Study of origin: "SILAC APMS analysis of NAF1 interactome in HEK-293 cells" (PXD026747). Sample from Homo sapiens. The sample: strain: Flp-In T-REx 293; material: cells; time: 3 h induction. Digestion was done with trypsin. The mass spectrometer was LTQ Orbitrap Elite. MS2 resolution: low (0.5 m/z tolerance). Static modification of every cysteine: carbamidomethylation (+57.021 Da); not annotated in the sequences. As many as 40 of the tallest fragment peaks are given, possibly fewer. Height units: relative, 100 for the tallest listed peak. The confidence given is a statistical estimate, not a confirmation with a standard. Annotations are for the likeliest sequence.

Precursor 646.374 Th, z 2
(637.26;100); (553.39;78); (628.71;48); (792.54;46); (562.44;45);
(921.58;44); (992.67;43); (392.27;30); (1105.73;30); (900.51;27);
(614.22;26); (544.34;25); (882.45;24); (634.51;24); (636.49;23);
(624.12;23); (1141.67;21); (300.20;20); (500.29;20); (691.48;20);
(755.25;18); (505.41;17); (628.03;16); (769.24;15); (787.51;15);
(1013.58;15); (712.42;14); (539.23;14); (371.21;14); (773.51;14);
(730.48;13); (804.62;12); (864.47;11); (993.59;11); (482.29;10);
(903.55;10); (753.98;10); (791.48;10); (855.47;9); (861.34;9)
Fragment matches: 300.20 -> b3, 371.21 -> b4, 392.27 -> y3, 482.29 -> b5-H2O, 500.29 -> b5, 505.41 -> y4, 544.34 -> y5-H2O or y10-H2O 2+, 553.39 -> y10 2+, 562.44 -> y5, 637.26 -> precursor-H2O 2+, 691.48 -> y6, 712.42 -> b7-H2O, 730.48 -> b7, 787.51 -> b8, 792.54 -> y7, 882.45 -> b9-H2O, 900.51 -> b9, 903.55 -> y8-H2O, 921.58 -> y8, 992.67 -> y9, 993.59 -> y9 M+1, 1013.58 -> b10, 1105.73 -> y10, 1141.67 -> b11
Possible identities:
1. SVLAETEGILQK(+4.03) (confident)
Modifications: a SILAC label on K12
Formula: C56H94[2H]4N14O20
Monoisotopic mass: 1290.7333 Da
Explained intensity: 71%
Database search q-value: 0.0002
Protein: Kinectin (KTN1, Q86UP2)
Protein positions: 1141-1152
Organism: Homo sapiens
Residues the ladder does not order: S1-V2